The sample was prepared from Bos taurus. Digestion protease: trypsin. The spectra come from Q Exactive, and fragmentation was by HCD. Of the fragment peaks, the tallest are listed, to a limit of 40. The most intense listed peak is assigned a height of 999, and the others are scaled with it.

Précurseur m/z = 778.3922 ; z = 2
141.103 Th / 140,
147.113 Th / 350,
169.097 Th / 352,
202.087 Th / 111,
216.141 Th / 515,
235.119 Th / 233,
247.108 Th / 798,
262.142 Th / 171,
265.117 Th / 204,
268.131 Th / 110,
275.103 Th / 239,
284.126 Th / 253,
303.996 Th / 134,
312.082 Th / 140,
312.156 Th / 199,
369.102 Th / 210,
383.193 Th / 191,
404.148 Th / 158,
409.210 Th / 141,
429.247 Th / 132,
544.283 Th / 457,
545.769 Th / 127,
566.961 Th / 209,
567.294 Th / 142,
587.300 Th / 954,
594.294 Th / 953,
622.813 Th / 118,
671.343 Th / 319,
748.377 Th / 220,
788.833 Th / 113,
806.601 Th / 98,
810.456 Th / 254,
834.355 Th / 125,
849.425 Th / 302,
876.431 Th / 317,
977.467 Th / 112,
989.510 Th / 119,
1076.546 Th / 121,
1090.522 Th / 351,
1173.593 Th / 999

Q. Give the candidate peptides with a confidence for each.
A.
  VDPAPSLGSMTAGPQK | 0.99

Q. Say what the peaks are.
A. 147.113 (y1); 284.126 (int(DPA)); 312.156 (b3); 383.193 (b4); 429.247 (y4); 587.300 (y12 2+); 622.813 (y13 2+); 671.343 (y14 2+); 876.431 (y9); 989.510 (y10); 1076.546 (y11); 1173.593 (y12)